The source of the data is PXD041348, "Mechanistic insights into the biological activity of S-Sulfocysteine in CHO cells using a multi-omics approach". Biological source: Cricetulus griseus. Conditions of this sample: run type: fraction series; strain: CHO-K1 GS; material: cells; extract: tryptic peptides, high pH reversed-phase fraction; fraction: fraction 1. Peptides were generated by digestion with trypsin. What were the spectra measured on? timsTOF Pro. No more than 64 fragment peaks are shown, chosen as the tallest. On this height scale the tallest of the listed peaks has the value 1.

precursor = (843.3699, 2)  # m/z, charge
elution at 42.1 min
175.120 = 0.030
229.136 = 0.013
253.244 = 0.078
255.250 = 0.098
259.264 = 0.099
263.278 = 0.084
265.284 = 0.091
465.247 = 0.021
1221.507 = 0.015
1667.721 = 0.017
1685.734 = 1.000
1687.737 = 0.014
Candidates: {"[TMTpro]-C[Carbamidomethyl]PAAC[Carbamidomethyl]EC[Carbamidomethyl]SEAAR": 0.60}
Explained peaks: {"175.120": "y1", "465.247": "b1", "1221.507": "y11", "1685.734": "prec"}